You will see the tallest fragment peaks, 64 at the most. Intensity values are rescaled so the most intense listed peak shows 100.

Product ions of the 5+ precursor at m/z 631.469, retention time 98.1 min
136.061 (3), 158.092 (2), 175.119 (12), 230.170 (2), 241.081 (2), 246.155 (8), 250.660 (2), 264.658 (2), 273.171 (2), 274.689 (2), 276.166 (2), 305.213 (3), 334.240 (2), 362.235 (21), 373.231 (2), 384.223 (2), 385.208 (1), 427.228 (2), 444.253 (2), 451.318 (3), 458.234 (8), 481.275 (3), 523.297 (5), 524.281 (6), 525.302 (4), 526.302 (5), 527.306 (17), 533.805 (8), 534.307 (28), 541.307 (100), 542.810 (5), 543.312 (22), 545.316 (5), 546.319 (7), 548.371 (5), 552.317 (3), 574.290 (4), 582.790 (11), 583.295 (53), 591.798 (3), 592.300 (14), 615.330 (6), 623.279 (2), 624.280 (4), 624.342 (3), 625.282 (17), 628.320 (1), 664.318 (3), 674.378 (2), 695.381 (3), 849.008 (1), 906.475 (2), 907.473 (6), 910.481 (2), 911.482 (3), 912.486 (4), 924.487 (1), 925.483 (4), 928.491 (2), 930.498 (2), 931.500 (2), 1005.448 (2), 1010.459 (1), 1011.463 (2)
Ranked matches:
- [TMTpro]-GPSQEEEDNHS[Phospho]DEEDRAS[Phospho]EPK[TMTpro] [0.90]
Formula: C109[13C]14H193N31[15N]4O57P2 | Calculated mass: 3152.3106 Da | Cleavages seen: 5 of 20 | From protein: Zinc finger CCCH domain-containing protein 18 (ZC3H18, Q86VM9) | Taxon: Homo sapiens | Precursor neutral mass: 3152.309 Da
Annotation: 451.318 y(1), 548.371 y(2), 274.689 y(2) 2+, 362.235 b(1), 546.319 b(3), 674.378 b(4), 334.240 a(1), 305.213 whole tag

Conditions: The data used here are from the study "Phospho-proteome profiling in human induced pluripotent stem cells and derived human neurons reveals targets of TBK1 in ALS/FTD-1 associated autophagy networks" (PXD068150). Material from Homo sapiens was analysed. Recorded for this sample: method: TMTpro 18-plex, Orbitrap HCD MS2. Peptides were generated by digestion with trypsin. Fragmentation | HCD.